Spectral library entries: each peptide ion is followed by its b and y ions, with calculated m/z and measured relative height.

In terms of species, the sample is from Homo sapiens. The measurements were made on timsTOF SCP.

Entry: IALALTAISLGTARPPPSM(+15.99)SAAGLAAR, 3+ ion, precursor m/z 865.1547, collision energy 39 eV
1148.626: 492 y24++
1006.041: 403 y21++
970.523: 514 y20++
913.981: 690 y19++
870.465: 381 y18++
813.923: 1000 y17++
785.412: 542 y16++
767.503: 619 b8+
734.888: 50 y15++
716.405: 514 y8+
676.917: 685 b14++
654.419: 282 b7+
621.319: 420 y13++
583.381: 580 b6+
482.334: 525 b5+
369.250: 381 b4+

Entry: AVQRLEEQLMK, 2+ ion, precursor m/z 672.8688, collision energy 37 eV
1198.625: 587 b10+
1067.584: 426 b9+
1046.566: 284 y8+
954.500: 516 b8+
890.465: 252 y7+
826.442: 484 b7+
697.399: 768 b6+
648.339: 613 y5+
568.357: 394 b5+
519.296: 290 y4+
455.272: 452 b4+
391.237: 1000 y3+
278.153: 800 y2+

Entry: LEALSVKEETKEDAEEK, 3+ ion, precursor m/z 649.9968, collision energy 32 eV
1335.627: 448 y11+
1207.532: 478 y10+
999.536: 358 b9+
917.949: 955 y16++
870.493: 164 b8+
853.428: 731 y15++
848.400: 552 y7+
836.917: 321 b15++
817.910: 918 y14++
761.368: 851 y13++
736.878: 687 b13++
720.305: 634 y6+
717.852: 754 y12++
679.364: 515 b12++
668.317: 731 y11++
613.356: 754 b6+
591.262: 970 y5+
539.749: 1000 y9++
514.287: 358 b5+
476.235: 530 y4+
475.227: 716 y8++
405.198: 582 y3+
371.229: 560 b7++
314.171: 925 b3+
276.155: 649 y2+
243.134: 537 b2+

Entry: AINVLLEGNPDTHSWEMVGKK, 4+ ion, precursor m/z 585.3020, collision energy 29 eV
970.980: 858 y17++
964.492: 386 y8+
914.438: 273 y16++
888.931: 290 b16++
877.460: 233 y7+
857.896: 358 y15++
810.472: 290 b8+
793.375: 1000 y14++
707.843: 608 y12++
691.381: 358 y6+
624.408: 250 b6+
562.338: 312 y5+
511.324: 364 b5+
398.240: 602 b4+
299.171: 523 b3+

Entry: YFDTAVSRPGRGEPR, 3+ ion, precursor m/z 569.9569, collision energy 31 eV
772.900: 598 y14++
718.849: 773 b13++
699.366: 1000 y13++
654.328: 484 b12++
591.329: 384 y11++
555.810: 623 y10++
506.276: 635 y9++
462.760: 729 y8++
311.139: 585 b2+
272.172: 648 y2+

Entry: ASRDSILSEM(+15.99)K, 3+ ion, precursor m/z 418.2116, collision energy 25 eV
630.321: 625 b6+
623.307: 867 y5+
517.237: 767 b5+
510.223: 1000 y4+
423.191: 567 y3+
294.148: 525 y2+

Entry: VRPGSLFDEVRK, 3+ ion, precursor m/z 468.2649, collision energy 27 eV
872.462: 100 b8+
793.420: 323 y6+
757.436: 117 b7+
646.352: 420 y5+
610.367: 450 b6+
574.309: 269 y10++
531.325: 630 y4+
525.783: 222 y9++
501.256: 172 b9++
497.283: 1000 b5+
497.272: 321 y8++
410.251: 95 b4+
402.282: 224 y3+
397.214: 191 y6++
379.221: 120 b7++
323.680: 396 y5++
303.214: 124 y2+

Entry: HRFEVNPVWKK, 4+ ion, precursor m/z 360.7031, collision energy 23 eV
783.390: 889 b6+
669.347: 378 b5+
657.408: 259 y5+
583.299: 674 b9++
570.278: 607 b4+
560.355: 459 y4+
461.287: 467 y3+
392.198: 1000 b6++
275.208: 385 y2+

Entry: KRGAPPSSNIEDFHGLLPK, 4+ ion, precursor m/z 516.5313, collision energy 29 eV
1055.552: 64 y9+
926.509: 246 y8+
895.474: 267 b9+
811.482: 476 y7+
781.432: 332 b8+
777.402: 701 y14++
694.399: 380 b7+
685.359: 203 y12++
664.414: 685 y6+
584.822: 802 y10++
528.280: 144 y9++
527.355: 471 y5+
510.315: 770 b5+
463.758: 754 y8++
448.241: 487 b9++
413.262: 1000 b4+
406.245: 642 y7++
391.219: 658 b8++
357.250: 401 y3+
347.703: 300 b7++
342.225: 294 b3+
304.187: 877 b6++
255.661: 775 b5++
244.166: 685 y2+

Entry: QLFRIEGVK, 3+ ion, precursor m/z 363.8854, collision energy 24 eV
848.499: 586 y7+
844.468: 343 b7+
701.430: 164 y6+
545.329: 186 y5+
545.319: 664 b4+
481.295: 886 y8++
432.245: 514 y4+
424.753: 1000 y7++
303.203: 850 y3+

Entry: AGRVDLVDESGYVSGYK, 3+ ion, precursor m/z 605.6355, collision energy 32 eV
1104.484: 385 y10+
989.457: 475 y9+
860.415: 380 y8+
826.442: 547 b8+
773.383: 145 y7+
716.336: 430 y13++
711.415: 357 b7+
612.346: 1000 b6+
553.298: 268 y5+
499.262: 492 b5+
454.230: 575 y4+
413.725: 715 b8++
367.198: 508 y3+
310.176: 805 y2+

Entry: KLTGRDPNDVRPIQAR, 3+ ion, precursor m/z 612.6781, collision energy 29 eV
997.506: 135 b9+
831.458: 258 b15++
671.383: 198 b6+
640.839: 273 y11++
626.841: 185 b11++
584.352: 247 y5+
583.325: 555 y10++
556.357: 125 b5+
420.264: 1000 y7++

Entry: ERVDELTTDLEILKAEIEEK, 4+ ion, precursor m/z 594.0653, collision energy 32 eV
1072.625: 195 y9+
959.541: 308 y8+
846.457: 353 y7+
843.421: 767 b7+
816.441: 316 y14++
765.917: 752 y13++
742.373: 940 b6+
718.362: 887 y6+
715.393: 827 y12++
657.879: 819 y11++
629.289: 1000 b5+
601.337: 962 y10++
518.282: 474 y4+
500.246: 654 b4+
480.274: 744 y8++
423.732: 752 y7++
385.219: 571 b3+

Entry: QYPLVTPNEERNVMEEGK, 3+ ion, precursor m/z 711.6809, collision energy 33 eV
1091.515: 55 y9+
921.457: 701 y16++
872.930: 628 y15++
816.388: 360 y14++
766.854: 780 y13++
716.330: 622 y12++
667.804: 1000 y11++
546.261: 628 y9++
502.266: 354 b4+
462.219: 573 y4+
389.182: 561 b3+
292.129: 933 b2+